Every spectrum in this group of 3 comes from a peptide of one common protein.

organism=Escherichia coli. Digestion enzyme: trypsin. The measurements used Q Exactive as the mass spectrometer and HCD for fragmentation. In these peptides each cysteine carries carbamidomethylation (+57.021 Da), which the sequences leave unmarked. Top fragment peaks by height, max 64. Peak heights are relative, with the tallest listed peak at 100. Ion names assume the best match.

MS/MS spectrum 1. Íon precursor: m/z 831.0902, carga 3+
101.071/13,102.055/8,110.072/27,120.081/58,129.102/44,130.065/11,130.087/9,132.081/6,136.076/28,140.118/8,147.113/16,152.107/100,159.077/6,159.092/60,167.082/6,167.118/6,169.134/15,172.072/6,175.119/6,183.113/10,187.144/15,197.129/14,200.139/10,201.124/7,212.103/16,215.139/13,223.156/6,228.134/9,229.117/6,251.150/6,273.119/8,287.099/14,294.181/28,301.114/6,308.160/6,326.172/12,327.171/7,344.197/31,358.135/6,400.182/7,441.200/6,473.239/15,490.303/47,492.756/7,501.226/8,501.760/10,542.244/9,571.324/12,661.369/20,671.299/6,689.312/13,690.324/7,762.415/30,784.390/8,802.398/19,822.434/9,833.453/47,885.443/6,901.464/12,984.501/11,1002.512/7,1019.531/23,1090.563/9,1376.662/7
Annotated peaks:
mz,ion
147.113,y1
294.181,y2
197.129,y3^2+
490.303,y4
661.369,y6
762.415,y7
833.453,y8
1019.531,y9
1090.563,y10
1376.662,y13
344.197,b2
473.239,b3
689.312,b5
802.398,b6
901.464,b7
1002.512,b8
501.760,b8^2+
129.102,y1-H2O
130.087,y1-NH3
327.171,b2-NH3
671.299,b5-H2O
784.390,b6-H2O
984.501,b8-H2O
492.756,b8-H2O^2+
159.077,TG internal
172.072,GN internal
183.113,VT-H2O internal
187.144,TI-CO internal
201.124,VT internal
212.103,NP internal
215.139,TI internal
229.117,DL internal
273.119,TGN internal
287.099,GND internal
301.114,NDA internal
308.160,K[Crotonyl]E-H2O internal
326.172,K[Crotonyl]E internal
358.135,GNDA internal
400.182,IGND internal
542.244,K[Crotonyl]ETD internal
102.055,imm. E
120.081,imm. F
159.092,imm. W
Proposed peptide: FK[Crotonyl]ETDLVTIGNDAWATGNPVFK
Match probability: 99%
Other possibilities: nothing close

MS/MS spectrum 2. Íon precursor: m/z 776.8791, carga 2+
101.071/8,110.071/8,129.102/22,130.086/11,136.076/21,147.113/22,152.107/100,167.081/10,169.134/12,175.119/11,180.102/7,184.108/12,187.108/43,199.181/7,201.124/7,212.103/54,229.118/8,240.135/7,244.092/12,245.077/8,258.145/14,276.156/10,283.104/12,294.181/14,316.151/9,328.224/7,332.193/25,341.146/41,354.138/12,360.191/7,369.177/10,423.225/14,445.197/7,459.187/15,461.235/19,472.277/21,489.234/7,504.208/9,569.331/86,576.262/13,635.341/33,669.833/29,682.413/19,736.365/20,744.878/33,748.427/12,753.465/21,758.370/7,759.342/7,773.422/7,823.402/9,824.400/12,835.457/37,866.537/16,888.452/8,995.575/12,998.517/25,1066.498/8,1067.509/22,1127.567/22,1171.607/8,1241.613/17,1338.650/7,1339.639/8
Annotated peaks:
mz,ion
147.113,y1
276.156,y2
472.277,y3
635.341,y4
748.427,y5
835.457,y6
998.517,y7
1127.567,y8
1241.613,y9
1338.650,y10
669.833,y10^2+
129.102,y1-H2O
130.086,y1-NH3
258.145,y2-H2O
187.108,a2
341.146,PNE internal
489.234,YK[Crotonyl]E internal
504.208,PNEY internal
136.076,imm. Y
Proposed peptide: DVPNEYSIYK[Crotonyl]EK
Match probability: 99%
Other possibilities: nothing close

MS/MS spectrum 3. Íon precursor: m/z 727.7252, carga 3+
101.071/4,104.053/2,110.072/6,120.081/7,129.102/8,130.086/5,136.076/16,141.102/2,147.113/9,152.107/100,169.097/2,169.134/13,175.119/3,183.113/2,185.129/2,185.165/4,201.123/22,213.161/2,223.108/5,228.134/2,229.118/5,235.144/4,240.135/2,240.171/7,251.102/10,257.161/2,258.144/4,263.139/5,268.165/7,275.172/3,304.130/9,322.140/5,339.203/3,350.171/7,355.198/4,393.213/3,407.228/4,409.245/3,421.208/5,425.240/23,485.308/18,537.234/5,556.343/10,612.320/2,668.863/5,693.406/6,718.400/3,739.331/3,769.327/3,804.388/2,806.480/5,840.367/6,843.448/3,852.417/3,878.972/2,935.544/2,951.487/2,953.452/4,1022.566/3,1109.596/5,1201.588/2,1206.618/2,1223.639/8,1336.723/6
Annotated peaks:
mz,ion
147.113,y1
275.172,y2
485.308,y4
556.343,y5
693.406,y6
1022.566,y9
1109.596,y10
1223.639,y11
612.320,y11^2+
1336.723,y12
668.863,y12^2+
718.400,y13^2+
843.448,y15^2+
878.972,y16^2+
229.118,b2
425.240,b3
129.102,y1-H2O
130.086,y1-NH3
257.161,y2-H2O
258.144,y2-NH3
1206.618,y11-NH3
407.228,b3-H2O
201.123,a2
141.102,AP-CO internal
169.097,AP internal
185.165,VL-CO internal
213.161,VL internal
223.108,SY-CO internal
228.134,LN internal
235.144,YV-CO internal
240.171,K[Crotonyl]A-CO internal
251.102,SY internal
263.139,YV internal
268.165,K[Crotonyl]A internal
304.130,ASY-H2O internal
322.140,ASY internal
339.203,PLQ internal
350.171,SYV internal
355.198,K[Crotonyl]AS internal
421.208,ASYV internal
101.071,imm. Q
110.072,imm. H
136.076,imm. Y
Proposed peptide: DLK[Crotonyl]ASYVLNSSELHAPLQK
Match probability: 99%
Other possibilities: nothing close

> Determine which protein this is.
D-alanyl-D-alanine carboxypeptidase DacA (dacA, P0AEB4).

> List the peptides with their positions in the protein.
FKETDLVTIGNDAWATGNPVFK (92-113), DVPNEYSIYKEK (204-215), DLKASYVLNSSELHAPLQK (336-354).

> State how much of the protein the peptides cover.
53 of 403 amino acid residues (13%).